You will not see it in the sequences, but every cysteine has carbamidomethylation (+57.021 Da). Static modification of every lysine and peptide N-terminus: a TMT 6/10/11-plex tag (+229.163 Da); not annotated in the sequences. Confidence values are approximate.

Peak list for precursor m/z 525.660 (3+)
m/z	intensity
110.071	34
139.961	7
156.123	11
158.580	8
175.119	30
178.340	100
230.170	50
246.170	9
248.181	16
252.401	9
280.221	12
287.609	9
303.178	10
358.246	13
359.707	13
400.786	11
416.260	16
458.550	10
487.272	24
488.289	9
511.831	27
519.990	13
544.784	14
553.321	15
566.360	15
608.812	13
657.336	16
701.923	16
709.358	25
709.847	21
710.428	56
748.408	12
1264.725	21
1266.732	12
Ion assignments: 175.119: y(1)+ +R; 303.178: y(3)+ +GA; 416.260: y(4)+ +I; 553.321: y(5)+ +H; 358.246: b(2)++ +KQ; 511.831: b(5)++ +LGH; 519.990: precursor-NH3+++; 110.071: imm(H); 230.170: whole tag
Interpretation: KQLGHHIGAR, probability 0.99
Calculated monoisotopic mass: 1573.9571 Da
Matched intensity: 31%
From protein: Nebulin (NEB, P20929)
Protein's organism: Homo sapiens
Precursor neutral mass: 1573.958 Da

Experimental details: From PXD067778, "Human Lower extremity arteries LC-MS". Species sampled: Homo sapiens. Conditions of this sample: material: lower extremity artery. Digestion enzyme: trypsin. Run on TripleTOF 5600, fragmented with HCD.